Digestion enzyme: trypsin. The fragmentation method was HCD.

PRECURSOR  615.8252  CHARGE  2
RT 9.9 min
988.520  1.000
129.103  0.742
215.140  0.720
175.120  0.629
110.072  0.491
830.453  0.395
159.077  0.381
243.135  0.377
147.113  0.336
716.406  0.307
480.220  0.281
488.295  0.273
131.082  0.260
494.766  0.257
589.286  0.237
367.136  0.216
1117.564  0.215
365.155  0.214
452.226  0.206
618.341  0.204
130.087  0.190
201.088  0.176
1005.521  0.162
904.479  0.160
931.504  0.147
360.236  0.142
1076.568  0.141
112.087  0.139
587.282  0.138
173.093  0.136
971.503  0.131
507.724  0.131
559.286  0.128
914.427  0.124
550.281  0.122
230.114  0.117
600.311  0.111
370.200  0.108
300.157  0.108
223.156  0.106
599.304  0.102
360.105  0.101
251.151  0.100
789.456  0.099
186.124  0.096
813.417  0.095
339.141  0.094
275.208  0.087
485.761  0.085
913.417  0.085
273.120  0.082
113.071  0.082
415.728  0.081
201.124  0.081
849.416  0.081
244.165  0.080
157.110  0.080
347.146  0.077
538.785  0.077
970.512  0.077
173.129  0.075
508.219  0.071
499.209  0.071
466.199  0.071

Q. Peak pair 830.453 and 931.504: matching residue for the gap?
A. The separation is 101.051, consistent with threonine (T) at residue mass 101.048.

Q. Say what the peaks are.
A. [(988.520, "y9"), (215.140, "a2"), (175.120, "y1"), (830.453, "y7"), (159.077, "internal GT"), (243.135, "b2"), (716.406, "y6"), (488.295, "y4"), (131.082, "internal GT-CO"), (494.766, "y9 2+"), (1117.564, "y10"), (931.504, "y8"), (360.236, "y3"), (112.087, "Imm-R-NH3"), (971.503, "y9-NH3"), (559.286, "y10 2+"), (550.281, "y10-H2O 2+"), (600.311, "y5-NH3"), (300.157, "b3"), (186.124, "internal GK"), (813.417, "y7-NH3"), (485.761, "y9-H2O 2+"), (273.120, "internal GTN"), (415.728, "y7 2+"), (157.110, "y1-H2O"), (970.512, "y9-H2O")]

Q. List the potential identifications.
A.
- LEGTNVEQGKR, firm, 99%

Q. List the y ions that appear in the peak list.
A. y1, y3, y4, y6, y7, y8, y9 and y10.